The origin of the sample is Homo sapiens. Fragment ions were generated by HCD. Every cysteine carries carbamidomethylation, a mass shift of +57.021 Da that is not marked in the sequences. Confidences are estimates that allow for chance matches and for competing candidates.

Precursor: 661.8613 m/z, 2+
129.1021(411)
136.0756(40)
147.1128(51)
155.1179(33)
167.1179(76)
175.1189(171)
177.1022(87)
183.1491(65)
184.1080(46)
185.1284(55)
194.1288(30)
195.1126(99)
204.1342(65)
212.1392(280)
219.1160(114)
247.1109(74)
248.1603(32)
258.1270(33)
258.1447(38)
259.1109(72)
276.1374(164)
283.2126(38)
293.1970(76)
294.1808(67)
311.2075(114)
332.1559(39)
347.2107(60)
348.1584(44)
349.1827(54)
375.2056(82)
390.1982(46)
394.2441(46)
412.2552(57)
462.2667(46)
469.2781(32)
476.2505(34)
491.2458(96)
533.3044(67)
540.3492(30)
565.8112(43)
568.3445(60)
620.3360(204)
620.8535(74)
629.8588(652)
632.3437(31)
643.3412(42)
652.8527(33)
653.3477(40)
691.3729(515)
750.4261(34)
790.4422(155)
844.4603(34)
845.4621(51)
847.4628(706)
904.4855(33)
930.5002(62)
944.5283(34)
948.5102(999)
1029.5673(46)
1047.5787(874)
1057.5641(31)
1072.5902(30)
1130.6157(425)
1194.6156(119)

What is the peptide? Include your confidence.
KM[+15.9949]VTGVASALSSR
Confidence: 99%

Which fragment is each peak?
175.1189 -> y1+, 185.1284 -> internal AL, 212.1392 -> b2-CH4SO+, 219.1160 -> internal M[+15.9949]V-CO, 247.1109 -> internal M[+15.9949]V, 258.1270 -> b2-H2O+, 258.1447 -> internal VTG, 259.1109 -> b2-NH3+, 276.1374 -> b2+, 311.2075 -> b3-CH4SO+, 332.1559 -> y3-NH3+, 347.2107 -> a3+, 348.1584 -> internal M[+15.9949]VT, 349.1827 -> y3+, 375.2056 -> b3+, 412.2552 -> b4-CH4SO+, 462.2667 -> y4+, 469.2781 -> b5-CH4SO+, 476.2505 -> b4+, 533.3044 -> y5+, 568.3445 -> b6-CH4SO+, 620.3360 -> y6+, 629.8588 -> precursor-CH4SO++, 632.3437 -> b6+, 652.8527 -> precursor-H2O++, 653.3477 -> precursor-NH3++, 691.3729 -> y7+, 790.4422 -> y8+, 847.4628 -> y9+, 930.5002 -> y10-H2O+, 948.5102 -> y10+, 1029.5673 -> y11-H2O+, 1047.5787 -> y11+, 1130.6157 -> y12-CH4SO+, 1194.6156 -> y12+

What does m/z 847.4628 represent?
The peak at m/z 847.4628 comes from y9+, that is, the last 9 residues (GVASALSSR), charge 1+.

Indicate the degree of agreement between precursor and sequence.
Error in ppm: +4.3 (calculated m/z 661.8585).